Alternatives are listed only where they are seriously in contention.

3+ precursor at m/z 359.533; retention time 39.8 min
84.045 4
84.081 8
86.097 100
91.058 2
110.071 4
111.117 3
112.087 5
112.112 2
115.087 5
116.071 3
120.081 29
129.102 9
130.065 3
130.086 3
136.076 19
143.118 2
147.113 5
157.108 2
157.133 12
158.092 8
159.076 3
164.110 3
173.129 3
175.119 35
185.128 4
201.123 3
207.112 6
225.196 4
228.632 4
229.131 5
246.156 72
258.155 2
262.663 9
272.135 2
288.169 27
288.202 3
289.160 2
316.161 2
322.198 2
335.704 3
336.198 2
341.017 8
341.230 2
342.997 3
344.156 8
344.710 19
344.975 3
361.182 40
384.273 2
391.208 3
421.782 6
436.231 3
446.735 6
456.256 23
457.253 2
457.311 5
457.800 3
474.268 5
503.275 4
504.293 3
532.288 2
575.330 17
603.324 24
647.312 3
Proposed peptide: AIRDFLDAR (99%)
Mods: none
Explained intensity: 66%
Backbone bonds with an ion: 8 of 8
Measured neutral mass: 1075.577 Da
Residues whose order the peaks leave open: none
Ion assignments: immonium L/I = 86.10 | immonium R-17 = 112.09 | immonium F = 120.08 | y1-18 = 157.11 | a2 = 157.13 | y1-17 = 158.09 | y1 = 175.12 | b2 = 185.13 | b4^2+ = 228.63 | y2-17 = 229.13 | y2 = 246.16 | internal-RD = 272.14 | b3 = 341.23 | y3-17 = 344.16 | y3 = 361.18 | y7^2+ = 446.74 | b4 = 456.26 | y4 = 474.27 | y8^2+ = 503.28 | internal-IRDF = 532.29 | a5 = 575.33 | b5 = 603.32

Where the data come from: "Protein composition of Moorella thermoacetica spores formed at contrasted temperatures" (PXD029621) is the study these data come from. The sample material stems from Moorella thermoacetica ATCC 39073. Sample conditions: strain: ATCC 39073; material: spores; treatment: sporulation at 55 °C; medium: meat liver agar; extract: total spore protein extract. For digestion, trypsin was used. Data were collected with HCD fragmentation on Exactive Plus.